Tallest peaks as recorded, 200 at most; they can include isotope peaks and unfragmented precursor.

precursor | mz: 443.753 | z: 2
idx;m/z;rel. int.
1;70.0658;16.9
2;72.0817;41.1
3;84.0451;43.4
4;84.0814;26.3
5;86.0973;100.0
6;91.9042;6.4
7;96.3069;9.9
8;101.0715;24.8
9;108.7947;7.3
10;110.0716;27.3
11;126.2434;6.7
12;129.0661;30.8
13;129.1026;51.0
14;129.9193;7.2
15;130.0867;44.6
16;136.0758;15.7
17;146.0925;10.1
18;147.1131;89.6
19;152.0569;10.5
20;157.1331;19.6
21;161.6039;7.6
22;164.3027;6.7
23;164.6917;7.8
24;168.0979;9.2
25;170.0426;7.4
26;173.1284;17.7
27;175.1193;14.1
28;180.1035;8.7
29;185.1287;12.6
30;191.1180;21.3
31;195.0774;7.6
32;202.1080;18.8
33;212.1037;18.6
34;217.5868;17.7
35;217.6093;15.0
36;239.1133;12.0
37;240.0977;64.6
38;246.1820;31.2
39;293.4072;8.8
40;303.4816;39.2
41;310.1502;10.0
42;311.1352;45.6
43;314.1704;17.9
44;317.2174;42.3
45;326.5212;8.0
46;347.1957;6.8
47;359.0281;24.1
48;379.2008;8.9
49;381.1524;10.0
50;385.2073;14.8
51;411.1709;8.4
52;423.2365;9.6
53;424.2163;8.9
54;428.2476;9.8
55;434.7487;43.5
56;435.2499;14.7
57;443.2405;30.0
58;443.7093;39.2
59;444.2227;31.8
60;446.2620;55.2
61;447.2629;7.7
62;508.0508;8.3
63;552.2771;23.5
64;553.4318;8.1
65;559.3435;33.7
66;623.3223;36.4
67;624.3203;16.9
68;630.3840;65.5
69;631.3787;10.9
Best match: QQALEAVK [almost certain]
Mods: none | Elemental formula: C38H67N11O13 | Bonds covered: 6 of 7 | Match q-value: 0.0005
Annotated peaks: 72.0817 = immonium V | 84.0451 = immonium E-18 | 84.0814 = immonium K-17 | 86.0973 = immonium L/I | 101.0715 = a1 | 129.1026 = y1-18 | 130.0867 = y1-17 | 147.1131 = y1 | 157.1331 = int. AL-28 | 185.1287 = int. AL | 239.1133 = b2-18 | 240.0977 = b2-17 | 246.1820 = y2 | 310.1502 = b3-18 | 311.1352 = b3-17 | 314.1704 = int. ALE | 317.2174 = y3 | 385.2073 = int. ALEA | 423.2365 = b4-18 | 424.2163 = b4-17 | 428.2476 = y4-18 | 434.7487 = precursor-18(2+) | 435.2499 = precursor-18(2+) M+1 | 446.2620 = y4 | 447.2629 = y4 M+1 | 552.2771 = b5-18 | 559.3435 = y5 | 623.3223 = b6-18 | 624.3203 = b6-18 M+1 | 630.3840 = y6

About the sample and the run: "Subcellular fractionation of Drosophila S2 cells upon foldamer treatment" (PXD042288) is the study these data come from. The sample was taken from Drosophila melanogaster. Sample conditions: material: cultured cells; medium: Schneider's Drosophila medium; time: 48 h. Digestion of the proteins employed trypsin. How were the spectra acquired? On Q Exactive HF, using HCD.